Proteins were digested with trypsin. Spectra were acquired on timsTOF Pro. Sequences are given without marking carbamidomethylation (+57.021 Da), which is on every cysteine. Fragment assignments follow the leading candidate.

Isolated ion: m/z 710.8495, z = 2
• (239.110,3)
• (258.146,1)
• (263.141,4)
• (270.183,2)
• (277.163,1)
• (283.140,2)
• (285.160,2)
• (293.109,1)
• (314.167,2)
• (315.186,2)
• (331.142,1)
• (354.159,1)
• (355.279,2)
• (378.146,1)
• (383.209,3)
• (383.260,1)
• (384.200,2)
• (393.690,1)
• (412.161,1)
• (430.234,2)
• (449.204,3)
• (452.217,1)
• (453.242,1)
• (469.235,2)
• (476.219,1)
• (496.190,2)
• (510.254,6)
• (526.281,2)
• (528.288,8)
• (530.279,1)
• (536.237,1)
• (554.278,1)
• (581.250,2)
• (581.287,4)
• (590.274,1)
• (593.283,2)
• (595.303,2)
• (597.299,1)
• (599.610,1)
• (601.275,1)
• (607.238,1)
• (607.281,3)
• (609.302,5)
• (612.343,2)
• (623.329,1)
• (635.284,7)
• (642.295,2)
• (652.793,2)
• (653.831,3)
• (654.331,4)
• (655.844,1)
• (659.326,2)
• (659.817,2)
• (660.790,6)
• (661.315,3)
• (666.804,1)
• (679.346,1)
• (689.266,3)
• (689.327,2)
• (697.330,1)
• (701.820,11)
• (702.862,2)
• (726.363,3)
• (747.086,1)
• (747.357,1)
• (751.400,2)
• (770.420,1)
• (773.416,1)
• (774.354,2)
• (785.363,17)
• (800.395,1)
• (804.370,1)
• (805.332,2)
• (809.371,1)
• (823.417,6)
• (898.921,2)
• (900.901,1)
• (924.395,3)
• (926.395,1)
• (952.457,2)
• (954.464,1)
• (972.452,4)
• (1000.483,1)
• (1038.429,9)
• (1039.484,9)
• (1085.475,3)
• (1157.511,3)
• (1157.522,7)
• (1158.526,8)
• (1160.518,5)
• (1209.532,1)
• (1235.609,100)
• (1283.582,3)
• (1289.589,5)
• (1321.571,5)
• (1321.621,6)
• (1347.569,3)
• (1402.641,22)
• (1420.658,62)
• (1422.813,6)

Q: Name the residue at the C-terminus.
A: Lysine, symbol K.

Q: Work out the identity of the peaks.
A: [(510.25, "y4"), (581.29, "y5 +A"), (823.42, "y7 +IE"), (952.46, "y8 +E"), (1039.48, "y9 +S"), (1235.61, "y11 +PV"), (653.83, "y12^2 +A"), (283.14, "b3 +NAP"), (469.24, "b5 +VS"), (258.15, "y2-18"), (609.30, "y11-18^2"), (452.22, "b5-17"), (581.25, "b6-17"), (314.17, "IEA internal"), (526.28, "PVSEI internal"), (654.33, "y12^2+i")]

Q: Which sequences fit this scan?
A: NAPVSEIEAAYEK
Conf.: confident
Not ruled out: n/a

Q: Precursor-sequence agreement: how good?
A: With a calculated m/z of 710.8514, the error comes to -2.6 ppm.

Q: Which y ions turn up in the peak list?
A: y4, y5, y7, y8, y9, y11 and y12.